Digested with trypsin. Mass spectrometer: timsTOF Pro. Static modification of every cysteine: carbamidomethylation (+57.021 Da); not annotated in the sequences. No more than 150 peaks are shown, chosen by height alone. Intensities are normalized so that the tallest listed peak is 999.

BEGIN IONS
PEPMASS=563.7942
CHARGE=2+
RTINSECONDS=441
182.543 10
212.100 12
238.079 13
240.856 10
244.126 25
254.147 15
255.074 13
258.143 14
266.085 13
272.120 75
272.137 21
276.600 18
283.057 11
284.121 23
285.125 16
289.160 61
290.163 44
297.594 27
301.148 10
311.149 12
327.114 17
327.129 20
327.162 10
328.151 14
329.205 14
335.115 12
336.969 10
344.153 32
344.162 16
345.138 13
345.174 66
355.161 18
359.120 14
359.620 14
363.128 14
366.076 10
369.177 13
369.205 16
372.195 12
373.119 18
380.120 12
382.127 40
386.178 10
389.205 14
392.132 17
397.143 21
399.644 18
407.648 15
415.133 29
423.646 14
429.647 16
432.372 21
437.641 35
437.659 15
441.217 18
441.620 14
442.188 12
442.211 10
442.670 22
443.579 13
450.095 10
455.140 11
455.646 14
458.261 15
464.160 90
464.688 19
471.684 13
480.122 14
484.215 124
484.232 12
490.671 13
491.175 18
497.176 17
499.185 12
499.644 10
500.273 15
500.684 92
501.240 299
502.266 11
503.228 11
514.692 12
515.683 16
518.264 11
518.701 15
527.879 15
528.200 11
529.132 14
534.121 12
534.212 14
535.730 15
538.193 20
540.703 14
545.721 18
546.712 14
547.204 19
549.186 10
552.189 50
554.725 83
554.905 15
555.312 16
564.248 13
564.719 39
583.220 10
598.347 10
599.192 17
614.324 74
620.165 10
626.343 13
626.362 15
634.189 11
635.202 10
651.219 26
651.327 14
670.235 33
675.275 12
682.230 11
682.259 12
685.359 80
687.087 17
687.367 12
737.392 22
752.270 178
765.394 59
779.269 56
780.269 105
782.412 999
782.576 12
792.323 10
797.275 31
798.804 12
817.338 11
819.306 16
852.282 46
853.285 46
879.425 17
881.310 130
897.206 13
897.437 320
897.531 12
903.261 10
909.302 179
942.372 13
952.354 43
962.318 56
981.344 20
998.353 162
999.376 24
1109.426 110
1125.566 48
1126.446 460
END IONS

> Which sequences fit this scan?
TKDPAIPDNR (confident)

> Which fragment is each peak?
| m/z | ion |
|---|---|
| 289.160 | y2 +NR |
| 501.240 | y4 +PD |
| 614.324 | y5 +I |
| 685.359 | y6 +A |
| 782.412 | y7 +P |
| 897.437 | y8 +D |
| 345.174 | b3 +TKD |
| 626.343 | b6 +PAI |
| 272.137 | y2-NH3 |
| 386.178 | y3-H2O |
| 484.215 | y4-NH3 |
| 765.394 | y7-NH3 |
| 879.425 | y8-H2O |
| 327.162 | b3-H2O |
| 328.151 | b3-NH3 |
| 284.121 | internal-DPA |
| 327.129 | internal-PDN |